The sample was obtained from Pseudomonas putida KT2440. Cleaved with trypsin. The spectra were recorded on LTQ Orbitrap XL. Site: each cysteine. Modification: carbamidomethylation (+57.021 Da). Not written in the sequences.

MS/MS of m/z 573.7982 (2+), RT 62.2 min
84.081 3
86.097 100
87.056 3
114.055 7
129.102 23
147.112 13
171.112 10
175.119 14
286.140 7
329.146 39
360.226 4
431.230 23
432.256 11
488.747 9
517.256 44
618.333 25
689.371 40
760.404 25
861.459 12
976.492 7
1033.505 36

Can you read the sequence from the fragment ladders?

The precursor at m/z 573.7982, charge 2+, has a neutral mass of 1145.582 Da.

y ladder, starting at 19.018 for water plus a proton, read from the C-terminus:
y1 175.119: +156.101 = R
y3 432.256: +257.137 = a gap that could be E + K, or R + T
y4 618.333: +186.077 = W
y5 689.371: +71.038 = A
y6 760.404: +71.033 = A
y7 861.459: +101.055 = T
y8 976.492: +115.033 = D
y9 1033.505: +57.013 = G
Delta mass, final y ion to intact peptide (MH+): 113.08 = L/I

Reading from the N-terminal end, the b series starts at a proton (1.007):
b2 171.112: +170.105 = a gap that could be A + V, or G + L/I
b3 286.140: +115.028 = D

Reading, N- to C-terminus: LGDTAAW<257.137>R (unresolved stretches are given as masses). L is written for L/I.

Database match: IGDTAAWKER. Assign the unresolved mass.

The gap of 257.137 is KE, calculated 257.138.
The whole peptide comes to 1145.583 Da, against 1145.582 measured.

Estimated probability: 0.99
Peak annotations:
- 84.081: K-NH3 immonium
- 86.097: L/I immonium
- 171.112: b2
- 175.119: y1
- 286.140: b3
- 431.230: y7++
- 432.256: y3
- 488.747: y8++
- 517.256: y9++
- 618.333: y4
- 689.371: y5
- 760.404: y6
- 861.459: y7
- 976.492: y8
- 1033.505: y9